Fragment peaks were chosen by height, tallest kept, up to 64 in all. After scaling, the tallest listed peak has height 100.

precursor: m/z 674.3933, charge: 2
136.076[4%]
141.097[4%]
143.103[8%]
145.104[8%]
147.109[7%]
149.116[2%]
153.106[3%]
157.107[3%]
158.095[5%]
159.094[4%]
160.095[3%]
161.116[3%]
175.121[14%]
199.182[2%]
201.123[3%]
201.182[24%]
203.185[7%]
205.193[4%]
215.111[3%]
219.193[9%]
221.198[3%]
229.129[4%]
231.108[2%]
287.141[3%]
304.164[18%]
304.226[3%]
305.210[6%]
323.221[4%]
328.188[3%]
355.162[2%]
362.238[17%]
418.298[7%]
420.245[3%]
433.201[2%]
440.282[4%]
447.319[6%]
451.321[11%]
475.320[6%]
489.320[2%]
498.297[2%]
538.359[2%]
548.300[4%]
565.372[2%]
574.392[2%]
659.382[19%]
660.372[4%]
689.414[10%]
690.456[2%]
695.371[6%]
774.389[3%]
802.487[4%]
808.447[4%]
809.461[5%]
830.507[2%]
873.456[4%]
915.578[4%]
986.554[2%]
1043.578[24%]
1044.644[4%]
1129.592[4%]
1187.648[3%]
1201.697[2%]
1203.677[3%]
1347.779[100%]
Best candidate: [+304.2054]-GIVDLIEER (prob. 0.99)
PTMs: an iTRAQ 8-plex tag on the N-terminus; Molecular formula: C52[13C]7H102N15[15N]O19; Calculated mass: 1346.7712 Da; Precursor mass error: +0.6 ppm; Matched intensity: 51%; Measured neutral mass: 1346.772 Da; Order taken from the database: none
Peak annotations: precursor at 1347.779 | y5 at 659.382 | y2 at 304.164 | b1 at 362.238 | y1 at 175.121 | b4 at 689.414 | b2 at 475.320 | a2 at 447.319 | y1-NH3 at 158.095 | b5 at 802.487 | b7 at 1044.644 | y7 at 873.456 | b6 at 915.578 | y6 at 774.389 | y1-H2O at 157.107 | IVD internal at 328.188 | y3 at 433.201 | y8 at 986.554 | b3 at 574.392

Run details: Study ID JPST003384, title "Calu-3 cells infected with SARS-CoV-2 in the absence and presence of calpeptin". The sample is from Homo sapiens. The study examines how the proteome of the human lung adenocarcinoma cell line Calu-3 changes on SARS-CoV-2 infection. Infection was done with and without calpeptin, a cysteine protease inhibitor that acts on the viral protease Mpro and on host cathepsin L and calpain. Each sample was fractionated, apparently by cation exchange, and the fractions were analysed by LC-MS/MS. Sample details: strain: Calu-3; material: cells. Proteins were subjected to digestion with trypsin. The mass spectrometer was TripleTOF 5600.